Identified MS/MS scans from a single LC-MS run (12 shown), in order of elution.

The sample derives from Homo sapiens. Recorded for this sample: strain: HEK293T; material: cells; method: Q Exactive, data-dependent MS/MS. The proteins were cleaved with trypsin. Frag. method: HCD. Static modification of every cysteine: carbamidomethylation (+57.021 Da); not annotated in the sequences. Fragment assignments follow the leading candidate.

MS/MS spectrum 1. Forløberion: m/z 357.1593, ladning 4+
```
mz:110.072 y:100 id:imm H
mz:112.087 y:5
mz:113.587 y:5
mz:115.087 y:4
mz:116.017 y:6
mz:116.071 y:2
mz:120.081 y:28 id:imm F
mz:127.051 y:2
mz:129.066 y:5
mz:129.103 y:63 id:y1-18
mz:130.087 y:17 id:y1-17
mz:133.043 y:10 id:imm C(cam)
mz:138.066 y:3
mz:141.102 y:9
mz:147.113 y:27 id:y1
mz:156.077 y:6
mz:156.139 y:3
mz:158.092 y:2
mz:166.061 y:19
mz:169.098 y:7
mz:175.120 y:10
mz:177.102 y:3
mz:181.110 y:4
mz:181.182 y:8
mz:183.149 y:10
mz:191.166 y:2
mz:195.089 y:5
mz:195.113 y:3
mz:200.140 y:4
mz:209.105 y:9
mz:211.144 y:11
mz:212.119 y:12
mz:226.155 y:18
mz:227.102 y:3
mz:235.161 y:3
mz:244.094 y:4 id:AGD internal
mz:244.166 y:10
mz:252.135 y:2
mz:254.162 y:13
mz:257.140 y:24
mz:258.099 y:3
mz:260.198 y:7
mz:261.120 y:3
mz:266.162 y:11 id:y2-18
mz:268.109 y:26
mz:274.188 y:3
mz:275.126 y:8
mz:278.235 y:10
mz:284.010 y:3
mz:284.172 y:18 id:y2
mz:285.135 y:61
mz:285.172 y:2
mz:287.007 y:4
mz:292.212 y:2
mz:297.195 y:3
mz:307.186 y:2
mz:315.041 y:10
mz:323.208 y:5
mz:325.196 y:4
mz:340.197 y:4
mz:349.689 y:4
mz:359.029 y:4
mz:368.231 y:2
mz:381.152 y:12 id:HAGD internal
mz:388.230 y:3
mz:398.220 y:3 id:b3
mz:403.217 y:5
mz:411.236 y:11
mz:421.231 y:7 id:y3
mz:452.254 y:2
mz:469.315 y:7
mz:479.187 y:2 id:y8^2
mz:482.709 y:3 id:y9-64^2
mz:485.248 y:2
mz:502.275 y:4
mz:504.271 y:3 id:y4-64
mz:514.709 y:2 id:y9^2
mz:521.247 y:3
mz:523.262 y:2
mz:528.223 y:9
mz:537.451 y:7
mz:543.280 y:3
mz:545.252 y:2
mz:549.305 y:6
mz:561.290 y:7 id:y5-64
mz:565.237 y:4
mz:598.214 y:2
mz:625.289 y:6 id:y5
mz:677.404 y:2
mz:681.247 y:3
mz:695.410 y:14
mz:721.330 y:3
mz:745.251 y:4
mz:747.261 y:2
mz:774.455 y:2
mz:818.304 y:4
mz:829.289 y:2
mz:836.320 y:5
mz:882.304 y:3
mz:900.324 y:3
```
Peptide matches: {"IFHAGDCGM[Oxidation]HHK": "secure"}
Species: Homo sapiens

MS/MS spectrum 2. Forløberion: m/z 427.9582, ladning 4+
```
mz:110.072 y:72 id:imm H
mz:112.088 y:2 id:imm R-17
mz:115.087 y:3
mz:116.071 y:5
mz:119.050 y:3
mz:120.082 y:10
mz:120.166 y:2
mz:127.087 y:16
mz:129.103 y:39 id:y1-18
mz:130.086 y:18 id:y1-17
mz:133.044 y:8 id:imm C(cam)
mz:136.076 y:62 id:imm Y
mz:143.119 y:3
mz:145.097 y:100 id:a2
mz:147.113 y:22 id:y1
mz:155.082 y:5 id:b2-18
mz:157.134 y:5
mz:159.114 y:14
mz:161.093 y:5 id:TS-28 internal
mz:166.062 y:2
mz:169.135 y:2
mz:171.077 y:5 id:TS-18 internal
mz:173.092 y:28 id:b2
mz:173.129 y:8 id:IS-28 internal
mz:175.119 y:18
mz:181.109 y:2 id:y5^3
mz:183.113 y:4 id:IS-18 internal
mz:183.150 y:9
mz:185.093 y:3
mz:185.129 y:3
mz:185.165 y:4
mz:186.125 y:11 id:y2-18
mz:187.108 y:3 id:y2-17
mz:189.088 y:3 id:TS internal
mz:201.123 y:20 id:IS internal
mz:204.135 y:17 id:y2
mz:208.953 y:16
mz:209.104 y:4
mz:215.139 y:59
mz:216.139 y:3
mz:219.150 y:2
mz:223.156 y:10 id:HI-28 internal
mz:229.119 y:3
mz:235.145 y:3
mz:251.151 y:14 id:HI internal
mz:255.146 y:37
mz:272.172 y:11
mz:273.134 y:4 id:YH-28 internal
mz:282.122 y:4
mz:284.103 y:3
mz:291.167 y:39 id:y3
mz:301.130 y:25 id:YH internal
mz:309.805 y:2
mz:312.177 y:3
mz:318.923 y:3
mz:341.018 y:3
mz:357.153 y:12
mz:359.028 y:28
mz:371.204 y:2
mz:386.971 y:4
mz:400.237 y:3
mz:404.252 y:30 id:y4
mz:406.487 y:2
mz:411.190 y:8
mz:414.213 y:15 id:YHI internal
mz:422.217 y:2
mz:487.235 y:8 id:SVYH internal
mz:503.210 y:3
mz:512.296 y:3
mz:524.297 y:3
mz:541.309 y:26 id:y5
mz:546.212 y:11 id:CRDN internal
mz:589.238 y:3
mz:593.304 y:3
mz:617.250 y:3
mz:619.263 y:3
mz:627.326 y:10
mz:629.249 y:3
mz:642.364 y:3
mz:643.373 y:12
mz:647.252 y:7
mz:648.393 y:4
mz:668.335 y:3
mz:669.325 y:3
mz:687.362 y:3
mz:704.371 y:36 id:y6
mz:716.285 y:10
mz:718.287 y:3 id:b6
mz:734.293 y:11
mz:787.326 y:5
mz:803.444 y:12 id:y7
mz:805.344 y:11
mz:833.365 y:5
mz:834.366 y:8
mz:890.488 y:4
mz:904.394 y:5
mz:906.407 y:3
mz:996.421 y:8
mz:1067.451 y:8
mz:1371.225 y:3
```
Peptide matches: {"TACRDNTSVYHISGK": "secure"}
Species: Homo sapiens

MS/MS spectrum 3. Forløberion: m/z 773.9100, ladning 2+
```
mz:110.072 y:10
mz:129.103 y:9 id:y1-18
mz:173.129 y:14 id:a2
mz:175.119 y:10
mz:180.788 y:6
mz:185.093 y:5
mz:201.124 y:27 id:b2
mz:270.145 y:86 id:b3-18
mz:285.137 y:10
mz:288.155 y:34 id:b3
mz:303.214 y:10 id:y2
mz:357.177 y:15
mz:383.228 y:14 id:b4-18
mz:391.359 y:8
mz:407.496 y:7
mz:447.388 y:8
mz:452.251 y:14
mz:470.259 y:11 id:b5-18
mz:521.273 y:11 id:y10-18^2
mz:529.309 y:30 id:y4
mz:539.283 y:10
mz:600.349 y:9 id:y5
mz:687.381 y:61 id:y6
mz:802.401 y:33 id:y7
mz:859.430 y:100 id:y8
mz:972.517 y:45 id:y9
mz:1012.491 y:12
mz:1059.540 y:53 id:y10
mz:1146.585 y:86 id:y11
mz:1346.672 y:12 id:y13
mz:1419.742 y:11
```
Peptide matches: {"LSSLSSLGDSAPERK": "secure"}
Species: Homo sapiens

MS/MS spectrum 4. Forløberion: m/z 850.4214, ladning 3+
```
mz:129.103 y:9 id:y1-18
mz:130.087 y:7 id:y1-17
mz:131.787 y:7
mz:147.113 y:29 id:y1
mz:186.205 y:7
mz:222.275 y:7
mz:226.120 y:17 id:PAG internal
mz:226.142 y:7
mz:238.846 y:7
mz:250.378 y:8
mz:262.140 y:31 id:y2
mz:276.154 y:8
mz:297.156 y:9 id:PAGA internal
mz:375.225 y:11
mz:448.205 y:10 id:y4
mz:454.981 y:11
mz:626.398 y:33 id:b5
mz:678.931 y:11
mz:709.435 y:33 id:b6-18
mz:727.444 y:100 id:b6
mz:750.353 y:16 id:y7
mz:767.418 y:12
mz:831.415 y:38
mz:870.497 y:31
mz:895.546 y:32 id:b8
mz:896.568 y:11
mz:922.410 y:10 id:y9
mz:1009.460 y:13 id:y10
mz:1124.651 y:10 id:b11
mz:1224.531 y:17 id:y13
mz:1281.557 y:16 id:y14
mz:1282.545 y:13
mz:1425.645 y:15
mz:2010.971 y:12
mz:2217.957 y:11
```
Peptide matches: {"[Carbamyl]-RVTLLTPAGATGSGGGTSGDSSKGEDK": "probable"}
Species: Homo sapiens

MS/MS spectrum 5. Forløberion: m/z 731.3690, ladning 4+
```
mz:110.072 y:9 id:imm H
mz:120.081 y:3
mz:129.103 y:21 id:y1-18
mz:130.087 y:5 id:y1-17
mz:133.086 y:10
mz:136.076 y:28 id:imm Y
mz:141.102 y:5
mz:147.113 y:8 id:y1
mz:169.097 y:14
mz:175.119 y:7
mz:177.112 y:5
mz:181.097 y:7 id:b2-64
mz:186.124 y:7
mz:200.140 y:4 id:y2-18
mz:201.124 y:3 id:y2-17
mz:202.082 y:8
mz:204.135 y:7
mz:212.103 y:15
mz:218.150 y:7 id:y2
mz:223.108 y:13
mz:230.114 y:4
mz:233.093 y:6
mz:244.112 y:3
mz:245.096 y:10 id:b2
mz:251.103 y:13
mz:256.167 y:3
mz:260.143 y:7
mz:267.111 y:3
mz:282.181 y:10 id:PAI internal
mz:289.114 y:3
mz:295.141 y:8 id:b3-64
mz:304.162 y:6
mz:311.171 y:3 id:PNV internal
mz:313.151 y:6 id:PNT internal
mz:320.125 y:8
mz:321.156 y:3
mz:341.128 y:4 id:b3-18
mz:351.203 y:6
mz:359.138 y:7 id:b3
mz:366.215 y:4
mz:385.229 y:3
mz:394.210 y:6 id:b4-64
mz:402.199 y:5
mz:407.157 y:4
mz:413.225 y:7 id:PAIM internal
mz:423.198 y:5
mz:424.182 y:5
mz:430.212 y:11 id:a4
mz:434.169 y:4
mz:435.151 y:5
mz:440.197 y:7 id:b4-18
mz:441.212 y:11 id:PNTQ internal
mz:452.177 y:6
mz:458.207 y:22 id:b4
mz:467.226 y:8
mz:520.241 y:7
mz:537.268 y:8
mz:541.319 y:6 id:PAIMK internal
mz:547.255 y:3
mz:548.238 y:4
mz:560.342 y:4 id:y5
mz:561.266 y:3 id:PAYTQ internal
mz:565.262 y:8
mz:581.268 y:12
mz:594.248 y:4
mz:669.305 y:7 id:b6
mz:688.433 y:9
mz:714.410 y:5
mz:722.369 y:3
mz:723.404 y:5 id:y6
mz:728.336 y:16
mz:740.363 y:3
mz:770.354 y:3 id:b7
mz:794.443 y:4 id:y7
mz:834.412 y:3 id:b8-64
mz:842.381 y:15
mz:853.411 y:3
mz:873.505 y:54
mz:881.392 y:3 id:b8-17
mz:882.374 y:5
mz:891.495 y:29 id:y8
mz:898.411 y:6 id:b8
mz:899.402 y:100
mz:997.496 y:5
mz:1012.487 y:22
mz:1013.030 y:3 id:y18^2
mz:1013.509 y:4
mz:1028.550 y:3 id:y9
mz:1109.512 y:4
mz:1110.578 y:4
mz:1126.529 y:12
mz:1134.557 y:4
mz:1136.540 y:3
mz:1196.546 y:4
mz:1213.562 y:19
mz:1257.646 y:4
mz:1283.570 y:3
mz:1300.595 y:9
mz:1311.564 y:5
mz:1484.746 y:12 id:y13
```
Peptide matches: {"M[Oxidation]PNVPNTQPAIMKPTEEHPAYTQIAK": "secure"}
Species: Homo sapiens

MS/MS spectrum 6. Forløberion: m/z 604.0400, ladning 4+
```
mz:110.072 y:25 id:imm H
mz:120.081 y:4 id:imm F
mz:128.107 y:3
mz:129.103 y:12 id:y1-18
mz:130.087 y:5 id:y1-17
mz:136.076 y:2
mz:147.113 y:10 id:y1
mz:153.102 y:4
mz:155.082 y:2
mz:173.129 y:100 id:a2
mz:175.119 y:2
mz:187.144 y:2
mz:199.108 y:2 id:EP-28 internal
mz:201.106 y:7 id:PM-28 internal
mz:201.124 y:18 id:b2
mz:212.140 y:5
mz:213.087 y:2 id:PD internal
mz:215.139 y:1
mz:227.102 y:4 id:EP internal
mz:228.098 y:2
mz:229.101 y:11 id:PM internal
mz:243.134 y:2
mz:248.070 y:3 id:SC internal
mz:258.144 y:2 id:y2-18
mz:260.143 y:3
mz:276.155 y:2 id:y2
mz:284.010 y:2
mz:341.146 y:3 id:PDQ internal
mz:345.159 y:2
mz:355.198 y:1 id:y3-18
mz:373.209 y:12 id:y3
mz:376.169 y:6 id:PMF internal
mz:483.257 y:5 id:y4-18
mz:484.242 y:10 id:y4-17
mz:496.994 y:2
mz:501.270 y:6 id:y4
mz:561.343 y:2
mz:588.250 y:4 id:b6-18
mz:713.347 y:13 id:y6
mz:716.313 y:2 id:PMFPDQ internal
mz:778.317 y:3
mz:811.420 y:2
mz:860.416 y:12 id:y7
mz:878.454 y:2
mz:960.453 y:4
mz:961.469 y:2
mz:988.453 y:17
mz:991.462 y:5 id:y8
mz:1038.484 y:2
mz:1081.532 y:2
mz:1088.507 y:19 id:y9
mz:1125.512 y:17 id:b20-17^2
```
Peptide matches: {"SLSCASSREPLHPMFPDQPEK": "probable"}
Species: Homo sapiens

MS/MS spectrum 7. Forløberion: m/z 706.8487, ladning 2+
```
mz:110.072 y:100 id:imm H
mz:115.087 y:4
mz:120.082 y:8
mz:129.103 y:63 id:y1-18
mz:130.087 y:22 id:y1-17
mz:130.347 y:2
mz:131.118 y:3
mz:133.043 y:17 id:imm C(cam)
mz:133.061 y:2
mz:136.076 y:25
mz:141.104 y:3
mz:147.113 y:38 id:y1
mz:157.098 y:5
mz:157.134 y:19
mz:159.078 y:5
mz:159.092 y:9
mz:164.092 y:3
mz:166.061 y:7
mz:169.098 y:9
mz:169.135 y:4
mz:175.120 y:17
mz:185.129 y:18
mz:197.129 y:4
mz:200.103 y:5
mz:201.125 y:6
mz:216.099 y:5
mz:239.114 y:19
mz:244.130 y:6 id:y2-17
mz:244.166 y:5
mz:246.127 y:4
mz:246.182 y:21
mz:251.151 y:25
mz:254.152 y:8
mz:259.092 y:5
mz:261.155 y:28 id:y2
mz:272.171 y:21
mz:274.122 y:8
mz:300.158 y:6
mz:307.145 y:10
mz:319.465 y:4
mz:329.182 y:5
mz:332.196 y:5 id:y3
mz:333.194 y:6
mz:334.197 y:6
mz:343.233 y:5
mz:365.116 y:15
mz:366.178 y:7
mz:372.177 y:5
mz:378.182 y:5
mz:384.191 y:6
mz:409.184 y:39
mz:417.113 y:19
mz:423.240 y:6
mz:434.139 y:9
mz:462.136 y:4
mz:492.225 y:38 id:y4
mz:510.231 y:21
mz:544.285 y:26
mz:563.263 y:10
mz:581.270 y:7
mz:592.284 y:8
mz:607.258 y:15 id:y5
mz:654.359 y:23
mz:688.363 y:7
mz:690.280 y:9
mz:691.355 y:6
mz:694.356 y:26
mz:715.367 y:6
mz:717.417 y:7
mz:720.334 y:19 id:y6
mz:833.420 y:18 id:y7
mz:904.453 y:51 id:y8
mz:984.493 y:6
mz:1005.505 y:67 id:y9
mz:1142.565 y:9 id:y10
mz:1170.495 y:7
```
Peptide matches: {"[Acetyl]-DIHTALLDCANK": "secure"}
Species: Homo sapiens

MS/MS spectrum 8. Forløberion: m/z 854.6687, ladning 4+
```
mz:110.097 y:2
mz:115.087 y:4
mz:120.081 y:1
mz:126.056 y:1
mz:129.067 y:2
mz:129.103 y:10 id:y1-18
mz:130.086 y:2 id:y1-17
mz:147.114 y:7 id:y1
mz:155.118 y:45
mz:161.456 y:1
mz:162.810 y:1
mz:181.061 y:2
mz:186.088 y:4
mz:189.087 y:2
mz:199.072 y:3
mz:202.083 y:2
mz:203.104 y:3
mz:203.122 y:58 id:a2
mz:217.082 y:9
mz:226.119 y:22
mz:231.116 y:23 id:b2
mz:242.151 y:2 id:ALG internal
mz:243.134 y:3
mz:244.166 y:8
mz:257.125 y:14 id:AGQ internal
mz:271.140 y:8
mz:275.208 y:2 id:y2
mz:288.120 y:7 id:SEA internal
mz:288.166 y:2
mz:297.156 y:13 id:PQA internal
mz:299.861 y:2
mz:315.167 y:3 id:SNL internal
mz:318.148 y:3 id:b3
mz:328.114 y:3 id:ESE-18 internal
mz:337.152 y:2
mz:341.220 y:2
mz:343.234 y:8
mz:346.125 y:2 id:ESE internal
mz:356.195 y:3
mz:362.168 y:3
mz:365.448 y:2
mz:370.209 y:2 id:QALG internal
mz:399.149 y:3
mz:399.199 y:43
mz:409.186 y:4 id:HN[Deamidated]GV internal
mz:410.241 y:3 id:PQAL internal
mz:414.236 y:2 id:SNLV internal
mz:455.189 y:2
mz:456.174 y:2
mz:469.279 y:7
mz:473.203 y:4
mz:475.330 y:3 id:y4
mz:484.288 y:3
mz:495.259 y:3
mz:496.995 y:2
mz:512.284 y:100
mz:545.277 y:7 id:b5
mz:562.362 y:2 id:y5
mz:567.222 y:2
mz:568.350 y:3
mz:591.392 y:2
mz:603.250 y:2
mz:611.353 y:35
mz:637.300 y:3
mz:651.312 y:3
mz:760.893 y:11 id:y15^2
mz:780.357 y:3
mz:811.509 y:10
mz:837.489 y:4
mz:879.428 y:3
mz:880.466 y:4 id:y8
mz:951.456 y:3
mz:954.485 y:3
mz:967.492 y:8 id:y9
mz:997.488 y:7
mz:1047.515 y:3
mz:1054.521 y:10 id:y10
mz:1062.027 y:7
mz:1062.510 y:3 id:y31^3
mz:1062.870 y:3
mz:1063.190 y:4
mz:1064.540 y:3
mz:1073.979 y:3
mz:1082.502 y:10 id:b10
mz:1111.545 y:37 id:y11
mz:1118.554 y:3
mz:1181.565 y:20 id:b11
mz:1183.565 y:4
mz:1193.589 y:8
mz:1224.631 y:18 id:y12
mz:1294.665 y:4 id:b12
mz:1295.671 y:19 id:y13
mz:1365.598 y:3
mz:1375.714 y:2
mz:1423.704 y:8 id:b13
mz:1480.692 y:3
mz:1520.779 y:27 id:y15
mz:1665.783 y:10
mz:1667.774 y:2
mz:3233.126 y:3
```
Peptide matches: {"VMSNLVEHN[Deamidated]GVLESEAGQPQALGSSGTCSSLKK": "secure"}
Species: Homo sapiens

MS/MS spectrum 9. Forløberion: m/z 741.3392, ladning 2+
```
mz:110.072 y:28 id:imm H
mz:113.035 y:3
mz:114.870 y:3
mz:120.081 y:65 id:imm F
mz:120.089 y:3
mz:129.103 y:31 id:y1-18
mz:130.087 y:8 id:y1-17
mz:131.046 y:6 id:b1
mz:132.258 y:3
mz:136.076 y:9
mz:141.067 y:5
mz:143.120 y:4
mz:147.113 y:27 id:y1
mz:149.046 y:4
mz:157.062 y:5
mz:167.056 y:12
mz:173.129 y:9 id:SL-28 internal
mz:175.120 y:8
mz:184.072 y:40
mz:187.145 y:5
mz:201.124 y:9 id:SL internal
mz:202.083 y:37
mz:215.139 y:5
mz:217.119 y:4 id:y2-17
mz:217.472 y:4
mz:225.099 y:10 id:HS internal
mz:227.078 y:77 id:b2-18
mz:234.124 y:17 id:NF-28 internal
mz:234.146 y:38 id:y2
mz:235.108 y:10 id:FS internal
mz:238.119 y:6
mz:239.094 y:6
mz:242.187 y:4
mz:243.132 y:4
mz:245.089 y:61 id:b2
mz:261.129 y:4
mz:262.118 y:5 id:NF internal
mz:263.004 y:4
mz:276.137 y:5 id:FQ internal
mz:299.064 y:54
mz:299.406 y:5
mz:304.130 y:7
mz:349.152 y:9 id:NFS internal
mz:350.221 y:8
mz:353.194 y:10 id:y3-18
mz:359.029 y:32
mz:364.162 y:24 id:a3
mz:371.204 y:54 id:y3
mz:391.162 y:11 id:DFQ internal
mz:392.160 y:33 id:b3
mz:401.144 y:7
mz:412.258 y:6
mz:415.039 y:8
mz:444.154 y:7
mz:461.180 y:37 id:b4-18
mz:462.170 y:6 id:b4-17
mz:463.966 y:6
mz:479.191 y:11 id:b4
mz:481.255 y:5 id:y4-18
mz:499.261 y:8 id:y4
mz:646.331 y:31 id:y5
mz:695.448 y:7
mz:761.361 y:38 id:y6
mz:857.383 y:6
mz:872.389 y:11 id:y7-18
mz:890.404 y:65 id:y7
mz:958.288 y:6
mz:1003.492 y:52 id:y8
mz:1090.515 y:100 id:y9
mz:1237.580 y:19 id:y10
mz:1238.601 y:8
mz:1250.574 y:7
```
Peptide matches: {"[Carbamyl]-SNFSLEDFQHSK": "secure"}
Species: Homo sapiens

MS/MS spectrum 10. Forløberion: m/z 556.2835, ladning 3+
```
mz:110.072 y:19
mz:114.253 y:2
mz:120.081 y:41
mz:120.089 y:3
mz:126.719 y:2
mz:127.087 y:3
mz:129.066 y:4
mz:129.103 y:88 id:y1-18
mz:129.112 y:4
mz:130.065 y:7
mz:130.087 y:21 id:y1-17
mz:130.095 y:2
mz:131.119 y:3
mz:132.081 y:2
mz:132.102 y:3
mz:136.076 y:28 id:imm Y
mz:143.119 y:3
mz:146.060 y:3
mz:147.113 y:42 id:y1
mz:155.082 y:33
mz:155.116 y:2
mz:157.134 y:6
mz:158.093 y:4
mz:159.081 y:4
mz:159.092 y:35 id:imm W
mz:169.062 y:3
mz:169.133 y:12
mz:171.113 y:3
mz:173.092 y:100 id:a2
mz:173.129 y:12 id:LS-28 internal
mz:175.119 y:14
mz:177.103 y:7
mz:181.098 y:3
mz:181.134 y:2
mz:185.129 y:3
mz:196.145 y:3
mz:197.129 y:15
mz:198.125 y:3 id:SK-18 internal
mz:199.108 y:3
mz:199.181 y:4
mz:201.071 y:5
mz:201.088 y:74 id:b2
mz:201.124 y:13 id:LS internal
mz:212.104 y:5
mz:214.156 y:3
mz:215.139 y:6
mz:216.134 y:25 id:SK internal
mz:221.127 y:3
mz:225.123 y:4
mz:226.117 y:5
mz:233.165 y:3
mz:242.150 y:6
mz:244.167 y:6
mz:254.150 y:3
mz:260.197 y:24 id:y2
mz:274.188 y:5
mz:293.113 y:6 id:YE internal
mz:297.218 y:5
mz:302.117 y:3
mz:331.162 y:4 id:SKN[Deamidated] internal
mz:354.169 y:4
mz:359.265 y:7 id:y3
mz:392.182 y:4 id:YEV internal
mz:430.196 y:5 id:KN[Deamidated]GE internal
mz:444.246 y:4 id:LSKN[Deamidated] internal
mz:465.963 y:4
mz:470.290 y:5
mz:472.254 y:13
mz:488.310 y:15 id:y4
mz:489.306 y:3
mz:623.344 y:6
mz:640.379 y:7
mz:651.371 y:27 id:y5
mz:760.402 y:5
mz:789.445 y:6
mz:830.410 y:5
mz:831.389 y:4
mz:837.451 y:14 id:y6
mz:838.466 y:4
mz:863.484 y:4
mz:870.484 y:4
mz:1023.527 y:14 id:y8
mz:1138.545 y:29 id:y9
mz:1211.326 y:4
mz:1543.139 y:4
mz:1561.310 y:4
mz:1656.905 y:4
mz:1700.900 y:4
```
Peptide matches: {"AELSKN[Deamidated]GEWYEVLK": "secure"}
Species: Homo sapiens

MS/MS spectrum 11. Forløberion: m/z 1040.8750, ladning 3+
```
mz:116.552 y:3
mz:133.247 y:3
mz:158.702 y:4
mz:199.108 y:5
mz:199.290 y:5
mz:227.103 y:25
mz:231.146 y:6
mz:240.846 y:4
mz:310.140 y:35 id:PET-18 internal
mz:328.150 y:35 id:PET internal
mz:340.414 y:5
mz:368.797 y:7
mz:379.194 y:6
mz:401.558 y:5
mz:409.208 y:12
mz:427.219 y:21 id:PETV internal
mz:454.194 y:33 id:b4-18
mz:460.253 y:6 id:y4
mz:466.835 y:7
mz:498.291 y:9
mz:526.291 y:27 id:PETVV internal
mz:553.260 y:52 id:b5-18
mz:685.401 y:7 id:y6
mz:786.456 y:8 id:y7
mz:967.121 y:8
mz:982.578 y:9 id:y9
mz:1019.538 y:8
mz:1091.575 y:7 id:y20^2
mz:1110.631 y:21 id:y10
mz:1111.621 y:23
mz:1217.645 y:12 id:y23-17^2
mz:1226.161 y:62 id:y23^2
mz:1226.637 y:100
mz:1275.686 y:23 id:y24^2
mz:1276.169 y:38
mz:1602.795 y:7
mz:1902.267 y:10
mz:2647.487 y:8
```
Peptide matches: {"[Carbamyl]-TPETVVPTAPELQISTSTDQPVTPKPTSR": "probable"}
Species: Homo sapiens

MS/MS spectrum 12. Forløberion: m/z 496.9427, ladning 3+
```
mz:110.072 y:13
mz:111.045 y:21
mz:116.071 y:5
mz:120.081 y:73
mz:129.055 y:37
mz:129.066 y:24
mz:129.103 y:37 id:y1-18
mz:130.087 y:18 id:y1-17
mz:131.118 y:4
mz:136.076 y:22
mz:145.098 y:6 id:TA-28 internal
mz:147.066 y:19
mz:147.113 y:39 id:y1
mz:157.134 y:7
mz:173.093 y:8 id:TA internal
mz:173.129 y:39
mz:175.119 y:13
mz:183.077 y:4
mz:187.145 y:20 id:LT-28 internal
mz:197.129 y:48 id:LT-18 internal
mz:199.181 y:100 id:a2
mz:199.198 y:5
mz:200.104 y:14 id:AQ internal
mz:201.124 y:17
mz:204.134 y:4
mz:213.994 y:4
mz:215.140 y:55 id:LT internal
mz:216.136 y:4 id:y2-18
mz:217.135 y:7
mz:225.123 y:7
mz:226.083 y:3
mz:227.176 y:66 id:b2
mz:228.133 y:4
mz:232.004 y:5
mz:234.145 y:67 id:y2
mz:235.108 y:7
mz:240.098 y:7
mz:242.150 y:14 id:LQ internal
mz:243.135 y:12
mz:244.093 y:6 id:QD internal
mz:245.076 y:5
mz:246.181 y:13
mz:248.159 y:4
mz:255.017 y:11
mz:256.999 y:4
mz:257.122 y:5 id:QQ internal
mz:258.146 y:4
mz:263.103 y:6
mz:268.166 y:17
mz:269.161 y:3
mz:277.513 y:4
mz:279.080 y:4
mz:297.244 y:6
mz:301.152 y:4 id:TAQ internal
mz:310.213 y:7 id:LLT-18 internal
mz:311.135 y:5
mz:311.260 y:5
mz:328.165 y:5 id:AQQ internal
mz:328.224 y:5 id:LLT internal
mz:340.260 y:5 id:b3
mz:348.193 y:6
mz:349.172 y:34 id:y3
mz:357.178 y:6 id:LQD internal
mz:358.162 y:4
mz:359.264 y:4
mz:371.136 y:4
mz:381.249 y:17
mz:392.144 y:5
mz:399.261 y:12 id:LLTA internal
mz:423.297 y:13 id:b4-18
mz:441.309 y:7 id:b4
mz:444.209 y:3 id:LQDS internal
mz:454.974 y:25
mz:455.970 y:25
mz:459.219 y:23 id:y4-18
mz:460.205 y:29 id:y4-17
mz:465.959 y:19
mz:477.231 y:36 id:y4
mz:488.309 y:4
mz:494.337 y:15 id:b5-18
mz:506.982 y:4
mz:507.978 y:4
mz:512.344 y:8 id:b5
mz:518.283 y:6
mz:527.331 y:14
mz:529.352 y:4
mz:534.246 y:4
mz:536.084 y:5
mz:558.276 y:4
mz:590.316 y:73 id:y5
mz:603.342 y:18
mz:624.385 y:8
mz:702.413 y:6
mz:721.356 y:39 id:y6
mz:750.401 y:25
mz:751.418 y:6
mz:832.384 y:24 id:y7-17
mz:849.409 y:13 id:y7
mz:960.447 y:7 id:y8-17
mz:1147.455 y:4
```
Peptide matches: {"LLLTAQQMLQDSK": "secure"}
Species: Homo sapiens